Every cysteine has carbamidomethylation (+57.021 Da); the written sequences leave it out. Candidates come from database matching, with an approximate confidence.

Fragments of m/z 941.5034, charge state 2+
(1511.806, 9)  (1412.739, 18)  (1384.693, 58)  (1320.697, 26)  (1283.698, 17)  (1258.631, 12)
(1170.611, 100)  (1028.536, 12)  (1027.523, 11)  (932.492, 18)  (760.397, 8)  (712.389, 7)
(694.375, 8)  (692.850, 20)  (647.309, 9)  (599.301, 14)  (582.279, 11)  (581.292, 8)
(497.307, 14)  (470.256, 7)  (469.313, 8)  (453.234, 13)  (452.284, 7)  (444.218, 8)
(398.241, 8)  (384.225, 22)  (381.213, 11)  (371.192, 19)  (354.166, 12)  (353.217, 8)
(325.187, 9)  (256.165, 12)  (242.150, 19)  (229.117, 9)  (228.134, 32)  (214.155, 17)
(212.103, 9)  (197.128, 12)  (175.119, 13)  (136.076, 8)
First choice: QLEVELPEALIQQESR
How sure: confident
Other possibilities: none
Mods: none
Elemental formula: C81H136N22O29
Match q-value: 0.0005
Observed mass: 1880.992 Da
Residues whose order the peaks leave open: Q1-L2, P7-L10, Q12-S15
Interpreted peaks:
- 175.119: y1 +R
- 647.309: y5
- 760.397: y6 +I
- 1170.611: y10
- 1283.698: y11 +L
- 1412.739: y12 +E
- 1511.806: y13 +V
- 242.150: b2 +QL
- 371.192: b3 +E
- 470.256: b4 +V
- 599.301: b5 +E
- 712.389: b6 +L
- 354.166: b3-NH3
- 453.234: b4-NH3
- 581.292: b5-H2O
- 582.279: b5-NH3
- 694.375: b6-H2O
- 214.155: a2
- 932.492: prec-H2O++
- 229.117: EV internal

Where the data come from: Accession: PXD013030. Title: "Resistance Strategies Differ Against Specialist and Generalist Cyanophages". Peptides were produced with trypsin as the protease. Measured on Q Exactive (HCD).